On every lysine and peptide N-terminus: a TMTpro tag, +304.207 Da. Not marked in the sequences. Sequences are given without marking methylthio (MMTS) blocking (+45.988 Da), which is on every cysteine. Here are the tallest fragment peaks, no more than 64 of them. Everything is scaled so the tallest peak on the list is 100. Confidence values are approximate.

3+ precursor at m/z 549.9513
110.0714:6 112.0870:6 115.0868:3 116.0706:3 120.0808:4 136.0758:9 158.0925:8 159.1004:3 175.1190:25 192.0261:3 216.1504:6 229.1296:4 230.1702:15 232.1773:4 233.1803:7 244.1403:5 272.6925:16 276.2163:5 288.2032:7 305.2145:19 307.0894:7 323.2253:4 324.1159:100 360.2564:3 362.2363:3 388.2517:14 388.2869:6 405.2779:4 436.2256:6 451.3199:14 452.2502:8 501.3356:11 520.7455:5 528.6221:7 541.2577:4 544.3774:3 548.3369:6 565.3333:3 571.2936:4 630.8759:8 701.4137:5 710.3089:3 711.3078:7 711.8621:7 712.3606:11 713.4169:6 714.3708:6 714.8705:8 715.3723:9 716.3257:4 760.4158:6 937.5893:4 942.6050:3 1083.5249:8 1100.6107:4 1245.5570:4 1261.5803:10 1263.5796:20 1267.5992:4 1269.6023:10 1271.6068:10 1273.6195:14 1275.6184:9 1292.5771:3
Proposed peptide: M(+15.99)LPDKDCR
Assignment confidence: very strong, 99%
Mods: oxidation on M1
Calculated monoisotopic mass: 1646.8440 Da
Precursor mass error: -7.2 ppm
Cleavages seen: 5 of 7
Protein's organism: Homo sapiens
Observed mass: 1646.832 Da
Order not fixed by the main ion series: P3-D4, K5-D6
Peak assignments:
  112.09 imm(R-NH3)
  158.09 y1-NH3
  175.12 y1
  305.21 whole tag
  307.09 y2-NH3
  324.12 y2
  436.23 y4++
  452.25 b1
  501.34 b2-CH4SO
  528.62 prec-CH4SO+++
  565.33 b2
  713.42 b4-CH4SO
  760.42 internal PDKD
  1083.52 y6

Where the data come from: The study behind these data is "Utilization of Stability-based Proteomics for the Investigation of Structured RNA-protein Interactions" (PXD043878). Taxon: Homo sapiens. Sample details: strain: LNCaP; material: nuclear lysate. Digestion of the proteins employed trypsin. The fragmentation method was HCD, and the measurements were made on Orbitrap Exploris 480.